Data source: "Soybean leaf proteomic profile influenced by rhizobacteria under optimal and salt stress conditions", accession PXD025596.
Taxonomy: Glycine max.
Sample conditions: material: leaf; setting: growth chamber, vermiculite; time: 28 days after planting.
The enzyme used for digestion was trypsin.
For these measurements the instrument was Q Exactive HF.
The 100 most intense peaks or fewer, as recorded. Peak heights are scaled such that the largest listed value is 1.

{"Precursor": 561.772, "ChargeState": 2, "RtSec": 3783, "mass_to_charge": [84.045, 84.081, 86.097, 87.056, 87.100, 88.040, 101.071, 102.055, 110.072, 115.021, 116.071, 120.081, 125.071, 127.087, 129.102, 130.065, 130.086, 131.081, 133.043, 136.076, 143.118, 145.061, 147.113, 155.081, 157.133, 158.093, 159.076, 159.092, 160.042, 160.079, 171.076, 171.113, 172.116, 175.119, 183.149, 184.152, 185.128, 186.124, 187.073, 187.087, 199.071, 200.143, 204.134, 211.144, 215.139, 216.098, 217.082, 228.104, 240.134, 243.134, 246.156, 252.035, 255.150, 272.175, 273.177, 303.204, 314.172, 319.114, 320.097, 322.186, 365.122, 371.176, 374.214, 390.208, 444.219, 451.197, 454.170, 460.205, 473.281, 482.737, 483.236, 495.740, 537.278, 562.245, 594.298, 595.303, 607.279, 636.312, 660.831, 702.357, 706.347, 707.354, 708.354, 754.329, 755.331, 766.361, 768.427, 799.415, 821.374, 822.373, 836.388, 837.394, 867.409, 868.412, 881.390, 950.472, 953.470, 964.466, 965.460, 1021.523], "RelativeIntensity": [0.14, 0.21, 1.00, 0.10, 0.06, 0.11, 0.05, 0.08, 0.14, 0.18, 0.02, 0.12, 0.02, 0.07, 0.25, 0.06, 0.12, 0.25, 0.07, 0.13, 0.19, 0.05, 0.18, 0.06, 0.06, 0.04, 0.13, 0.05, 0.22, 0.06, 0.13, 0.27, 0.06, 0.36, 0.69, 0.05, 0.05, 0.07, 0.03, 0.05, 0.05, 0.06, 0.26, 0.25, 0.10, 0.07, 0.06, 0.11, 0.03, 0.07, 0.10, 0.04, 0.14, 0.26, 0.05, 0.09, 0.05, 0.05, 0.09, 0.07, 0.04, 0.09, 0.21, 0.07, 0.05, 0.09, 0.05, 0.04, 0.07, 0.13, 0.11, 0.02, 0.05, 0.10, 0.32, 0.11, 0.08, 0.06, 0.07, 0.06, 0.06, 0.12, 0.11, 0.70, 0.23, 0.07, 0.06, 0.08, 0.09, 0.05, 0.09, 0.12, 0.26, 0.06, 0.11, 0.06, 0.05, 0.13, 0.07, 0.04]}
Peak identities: y1 at 175.119 | y3 at 390.208 | y4 at 537.278 | y5 at 594.298 | y6 at 754.329 | y7 at 867.409 | y8 at 964.466 | y8(2+) at 482.737 | b2 at 159.076 | y1-NH3 at 158.093 | a2 at 131.081 | int PLC[Carbamidomethyl] at 371.176 | Q-NH3 immonium at 84.045 | L/I immonium at 86.097 | Q immonium at 101.071 | F immonium at 120.081 | C(cam) immonium at 133.043 | L/I immonium 13C at 87.100 | y8(2+) 13C at 483.236 | y5 13C at 595.303 | y6 13C at 755.331 | y7 13C at 868.412
Shortlist:
  SAPLC[Carbamidomethyl]GFSQR [confident, 99%]
Calculated monoisotopic mass: 1121.5288 Da; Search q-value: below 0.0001; Observed mass: 1121.529 Da